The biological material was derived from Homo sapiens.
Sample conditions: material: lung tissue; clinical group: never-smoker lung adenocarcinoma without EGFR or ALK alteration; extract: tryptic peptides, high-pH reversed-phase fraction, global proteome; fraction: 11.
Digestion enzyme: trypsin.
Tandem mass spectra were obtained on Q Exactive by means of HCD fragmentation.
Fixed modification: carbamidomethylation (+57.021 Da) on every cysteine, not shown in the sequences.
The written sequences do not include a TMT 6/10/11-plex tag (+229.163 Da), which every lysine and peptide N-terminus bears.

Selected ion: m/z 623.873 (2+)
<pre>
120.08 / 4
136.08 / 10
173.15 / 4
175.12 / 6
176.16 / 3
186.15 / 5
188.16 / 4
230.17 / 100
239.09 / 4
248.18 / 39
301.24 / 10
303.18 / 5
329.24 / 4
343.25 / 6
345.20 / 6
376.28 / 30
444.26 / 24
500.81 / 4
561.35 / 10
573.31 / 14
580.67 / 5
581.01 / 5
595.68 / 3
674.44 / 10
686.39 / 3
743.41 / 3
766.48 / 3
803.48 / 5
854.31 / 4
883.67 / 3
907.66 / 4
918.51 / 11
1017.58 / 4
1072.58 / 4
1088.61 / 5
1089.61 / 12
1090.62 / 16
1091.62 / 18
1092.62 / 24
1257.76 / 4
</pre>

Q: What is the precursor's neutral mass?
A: Taking the proton mass 1.00728 off the m/z and then multiplying by 2 gives 1245.731 Da.

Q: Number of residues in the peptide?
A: Residues: 7.

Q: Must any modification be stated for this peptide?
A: No.

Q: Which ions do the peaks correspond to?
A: y1 +K 376.28, y3 +GQ 561.35, y4 +L 674.44, y5 +E 803.48, y6 +D 918.51, b1 +V 329.24, b2 +D 444.26, b3 +E 573.31, b4 +L 686.39, b5 +G 743.41, a1 301.24, cleaved tag 230.17

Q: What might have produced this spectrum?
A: VDELGQK, 0.99

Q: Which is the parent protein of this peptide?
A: Disks large homolog 5 (DLG5, Q8TDM6), residues 1103 to 1109.

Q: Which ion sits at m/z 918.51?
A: For m/z 918.51, the assignment is y6: the last 6 residues (DELGQK), charge 1+.

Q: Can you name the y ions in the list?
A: y1, y3, y4, y5 and y6.

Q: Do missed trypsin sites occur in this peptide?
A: Missed cleavages: none.